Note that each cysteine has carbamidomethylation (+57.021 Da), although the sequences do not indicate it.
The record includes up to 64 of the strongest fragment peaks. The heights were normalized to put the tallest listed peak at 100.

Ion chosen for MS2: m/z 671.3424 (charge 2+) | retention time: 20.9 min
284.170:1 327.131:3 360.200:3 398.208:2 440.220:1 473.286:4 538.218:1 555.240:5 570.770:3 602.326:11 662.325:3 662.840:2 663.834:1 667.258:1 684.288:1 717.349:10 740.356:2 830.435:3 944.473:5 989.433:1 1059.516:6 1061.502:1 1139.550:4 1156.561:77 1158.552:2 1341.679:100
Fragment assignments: 360.200 y3 +GQR | 473.286 y4 +I | 602.326 y5 +E | 717.349 y6 +D | 830.435 y7 +L | 944.473 y8 +N | 1059.516 y9 +D | 1156.561 y10 +P | 398.208 b4 | 740.356 b7 +NLD | 1139.550 y10-NH3 | 662.325 precursor-H2O²⁺ | 662.840 precursor-NH3²⁺ | 1341.679 precursor | 327.131 int PDN | 555.240 int PDNLD | 684.288 int PDNLDE
Best hit: GKPDNLDEIGQR (prob. 0.99)
Modifications: none | Molecular formula: C55H92N18O21 | Monoisotopic mass: 1340.6684 Da | Mass error: +1.3 ppm | Intensity explained: 95% | Bond coverage: 8 of 11 | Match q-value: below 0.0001 | Species: Caulobacter vibrioides | Precursor neutral mass: 1340.670 Da | Order not shown by the fragments: G1-K2, G10-R12

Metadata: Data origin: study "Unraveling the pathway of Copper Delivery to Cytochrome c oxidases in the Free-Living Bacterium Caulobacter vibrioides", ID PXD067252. Source organism: Caulobacter vibrioides NA1000. Peptides were produced with trypsin as the protease. Spectra were acquired on timsTOF Pro.